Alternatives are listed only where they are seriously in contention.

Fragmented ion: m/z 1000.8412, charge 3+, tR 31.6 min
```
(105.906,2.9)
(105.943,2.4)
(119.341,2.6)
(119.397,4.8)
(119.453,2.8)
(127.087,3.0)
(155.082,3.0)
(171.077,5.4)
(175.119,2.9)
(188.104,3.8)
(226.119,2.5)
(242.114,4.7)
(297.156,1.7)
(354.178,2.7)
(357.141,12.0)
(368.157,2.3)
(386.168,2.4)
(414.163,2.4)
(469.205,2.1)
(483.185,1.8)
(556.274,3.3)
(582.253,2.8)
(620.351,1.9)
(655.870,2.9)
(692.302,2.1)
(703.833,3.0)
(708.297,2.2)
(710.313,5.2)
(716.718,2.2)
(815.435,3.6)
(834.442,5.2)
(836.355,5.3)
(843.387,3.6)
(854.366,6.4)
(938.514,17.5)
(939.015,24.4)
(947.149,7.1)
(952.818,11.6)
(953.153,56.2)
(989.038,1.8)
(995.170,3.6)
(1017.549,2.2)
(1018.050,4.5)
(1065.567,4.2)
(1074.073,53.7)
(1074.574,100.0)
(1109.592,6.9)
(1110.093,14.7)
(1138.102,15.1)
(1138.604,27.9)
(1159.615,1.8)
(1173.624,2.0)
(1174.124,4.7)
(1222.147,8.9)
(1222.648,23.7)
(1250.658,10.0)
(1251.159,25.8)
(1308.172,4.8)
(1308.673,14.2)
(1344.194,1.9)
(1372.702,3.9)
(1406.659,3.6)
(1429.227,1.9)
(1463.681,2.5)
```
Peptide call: GSP(+15.99)GADGPAGAP(+15.99)GTP(+15.99)GPQGIAGQRGVVGLP(+15.99)GQR [doubtful, 30%]
Interpreted peaks:
175.119	y1
226.119	int. GPA
242.114	int. P(+15.99)GA
297.156	int. PAGA
357.141	int. P(+15.99)GAD
368.157	b5-H2O
386.168	b5
414.163	int. P(+15.99)GADG
483.185	b6-H2O
620.351	y12++
655.870	y13++
708.297	b9-H2O
836.355	b11-H2O
854.366	b11
938.514	y19++
939.015	y19++ 13C
952.818	y31+++
989.038	y20++
995.170	parent-NH3+++
1017.549	y21++
1018.050	y21++ 13C
1065.567	y22-NH3++
1074.073	y22++
1074.574	y22++ 13C
1109.592	y23++
1110.093	y23++ 13C
1138.102	y24++
1138.604	y24++ 13C
1173.624	y25++
1174.124	y25++ 13C
1222.147	y26++
1222.648	y26++ 13C
1250.658	y27++
1251.159	y27++ 13C
1308.172	y28++
1308.673	y28++ 13C

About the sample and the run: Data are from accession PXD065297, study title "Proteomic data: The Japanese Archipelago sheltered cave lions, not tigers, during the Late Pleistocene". Modern bone powder (20 mg) incubated in 50 mM ammonium bicarbonate at 65 °C, BCA-quantified, 20 µg digested overnight with trypsin, C18 StageTip cleanup; nanoLC C18 15 cm column, 77-min gradient, Orbitrap DDA. Experimental condition: organism: Panthera tigris; material: bone; setting: modern museum specimen; extract: ammonium bicarbonate extraction, trypsin digestion. Enzyme used for proteolysis: trypsin. Fragmentation: HCD; instrument: Orbitrap Exploris 480.